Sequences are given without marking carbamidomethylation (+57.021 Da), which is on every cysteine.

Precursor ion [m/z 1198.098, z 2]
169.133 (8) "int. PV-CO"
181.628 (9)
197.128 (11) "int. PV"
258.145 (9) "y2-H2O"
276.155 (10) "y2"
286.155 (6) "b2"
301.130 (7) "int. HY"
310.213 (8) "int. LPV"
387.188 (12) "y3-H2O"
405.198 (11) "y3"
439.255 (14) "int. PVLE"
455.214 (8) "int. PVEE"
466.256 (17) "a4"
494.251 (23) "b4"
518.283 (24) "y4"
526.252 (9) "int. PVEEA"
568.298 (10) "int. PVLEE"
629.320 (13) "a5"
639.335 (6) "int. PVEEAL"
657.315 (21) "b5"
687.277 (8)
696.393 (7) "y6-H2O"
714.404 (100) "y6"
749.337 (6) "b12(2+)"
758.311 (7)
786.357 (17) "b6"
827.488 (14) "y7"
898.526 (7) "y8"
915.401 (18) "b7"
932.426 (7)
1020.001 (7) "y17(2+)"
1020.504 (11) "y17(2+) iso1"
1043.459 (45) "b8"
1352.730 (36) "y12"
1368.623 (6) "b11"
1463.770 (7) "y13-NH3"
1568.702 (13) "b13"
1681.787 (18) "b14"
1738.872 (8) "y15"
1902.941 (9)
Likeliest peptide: VWAHYEEQPVEEALPVLEEK (confidence 99%)
Formula: C110H163N25O35
Share of listed intensity explained: 93%
Backbone bonds with an ion: 14 of 19
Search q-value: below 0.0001
Order not fixed by the main ion series: V1-W2, P9-E11, P15-V16, E19-K20

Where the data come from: The sample was taken from Cricetulus griseus. Sample details: strain: CHO-K1GS (non-antibody producing); material: cell pellet; medium: CD FortiCHO with 4 mM L-glutamine; treatment: cycloheximide before harvest; dose: 100 µg/ml for 5 min; time: 96 h (exponential phase). The protease here was trypsin. Note that the data were acquired on Orbitrap Eclipse with HCD fragmentation.